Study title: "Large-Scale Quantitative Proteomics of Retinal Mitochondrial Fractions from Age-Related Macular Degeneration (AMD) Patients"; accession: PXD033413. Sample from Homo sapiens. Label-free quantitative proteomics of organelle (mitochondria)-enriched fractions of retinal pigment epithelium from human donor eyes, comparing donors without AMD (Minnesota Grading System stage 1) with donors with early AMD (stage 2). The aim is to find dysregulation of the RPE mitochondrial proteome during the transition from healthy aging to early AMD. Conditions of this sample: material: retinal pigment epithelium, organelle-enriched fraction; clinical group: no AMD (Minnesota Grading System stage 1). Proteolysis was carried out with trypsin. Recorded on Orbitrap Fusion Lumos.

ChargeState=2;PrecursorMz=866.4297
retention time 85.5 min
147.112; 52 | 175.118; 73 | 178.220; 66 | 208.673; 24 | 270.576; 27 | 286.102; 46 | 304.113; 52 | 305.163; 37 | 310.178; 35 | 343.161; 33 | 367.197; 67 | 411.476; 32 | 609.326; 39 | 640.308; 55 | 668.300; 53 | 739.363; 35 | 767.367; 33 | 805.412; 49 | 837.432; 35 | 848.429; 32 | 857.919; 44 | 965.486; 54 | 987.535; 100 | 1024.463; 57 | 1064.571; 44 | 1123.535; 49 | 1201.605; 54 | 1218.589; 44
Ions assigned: 147.112 is y1 | 286.102 is b3-H2O | 304.113 is b3 | 310.178 is y2 | 367.197 is y3 | 609.326 is y5 | 640.308 is a6 | 668.300 is b6 | 767.367 is b7 | 837.432 is y7 | 857.919 is precursor-NH3++ | 965.486 is y8 | 1024.463 is b9 | 1064.571 is y9 | 1123.535 is b10 | 1201.605 is y10 | 1218.589 is b11-H2O
Proposed peptide: SSELNHVQEVLEGYK, probability 99%
Mods: none
Chemical formula: C75H118N20O27
Calculated monoisotopic mass: 1730.8475 Da
Precursor error: -1.5 ppm
Cleavages seen: 10 of 14
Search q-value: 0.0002
Measured neutral mass: 1730.845 Da
Residues whose order the peaks leave open: S1-E3, L4-N5, L11-E12